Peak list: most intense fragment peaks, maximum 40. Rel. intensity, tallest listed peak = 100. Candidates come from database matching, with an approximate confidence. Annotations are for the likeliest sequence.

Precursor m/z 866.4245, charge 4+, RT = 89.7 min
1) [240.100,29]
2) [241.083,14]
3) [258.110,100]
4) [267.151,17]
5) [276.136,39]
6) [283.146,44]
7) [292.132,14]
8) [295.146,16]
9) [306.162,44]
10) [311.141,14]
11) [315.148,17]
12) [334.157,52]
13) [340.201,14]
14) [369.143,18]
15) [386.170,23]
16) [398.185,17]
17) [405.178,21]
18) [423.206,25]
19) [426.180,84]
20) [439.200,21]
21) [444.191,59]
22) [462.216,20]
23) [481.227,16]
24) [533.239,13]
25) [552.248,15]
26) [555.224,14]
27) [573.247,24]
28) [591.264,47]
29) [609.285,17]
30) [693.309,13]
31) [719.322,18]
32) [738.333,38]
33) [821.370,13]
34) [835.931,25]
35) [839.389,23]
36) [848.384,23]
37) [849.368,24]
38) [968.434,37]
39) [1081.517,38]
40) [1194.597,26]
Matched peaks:
  276.136 internal GAF
  283.146 a2+
  311.141 b2+
  340.201 internal PGK[+57.0215]
  405.178 internal GAFE
  439.200 b3+
  591.264 y6+
  738.333 y7+
  821.370 y8-H2O+
  835.931 y15++
  839.389 y8+
  968.434 y9+
  1081.517 y10+
  1194.597 y11+
Leading candidate: FYQYIHDQVGHGAFEPGK[+57.0215]HLIETFGGAAC[+57.0215]R
Confidence: 0.20
Runners-up: FYQYIHDQVGHGAFEPGKH[+57.0215]LIETFGGAAC[+57.0215]R (0.15)
Neutral mass: 3461.669 Da

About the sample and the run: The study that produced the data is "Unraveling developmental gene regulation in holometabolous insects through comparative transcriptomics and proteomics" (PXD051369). The sample was obtained from Bombyx mori. Sample details: material: whole animal; time: egg, freshly laid (white); stage: egg. The digestion used trypsin. The instrument in this experiment was Orbitrap Exploris 480; ions were fragmented by HCD.